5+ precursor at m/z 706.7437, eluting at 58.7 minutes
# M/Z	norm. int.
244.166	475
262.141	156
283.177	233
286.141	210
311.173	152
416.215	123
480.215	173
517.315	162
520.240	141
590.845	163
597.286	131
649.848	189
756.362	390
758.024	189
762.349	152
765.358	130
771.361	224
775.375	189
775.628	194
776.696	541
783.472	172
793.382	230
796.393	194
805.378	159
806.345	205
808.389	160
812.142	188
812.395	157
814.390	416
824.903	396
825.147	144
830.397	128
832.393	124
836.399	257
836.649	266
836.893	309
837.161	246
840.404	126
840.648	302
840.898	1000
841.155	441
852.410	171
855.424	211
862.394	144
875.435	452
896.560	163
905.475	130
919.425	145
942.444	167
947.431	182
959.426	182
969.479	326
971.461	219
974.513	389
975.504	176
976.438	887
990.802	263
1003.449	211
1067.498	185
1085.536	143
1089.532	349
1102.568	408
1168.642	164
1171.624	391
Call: no confident match
Measured neutral mass: 3528.682 Da

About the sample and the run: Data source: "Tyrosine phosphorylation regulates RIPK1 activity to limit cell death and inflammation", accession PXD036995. The specimen is from Homo sapiens. Digestion enzyme: trypsin. Fragment spectra were generated by HCD and measured on Orbitrap Fusion.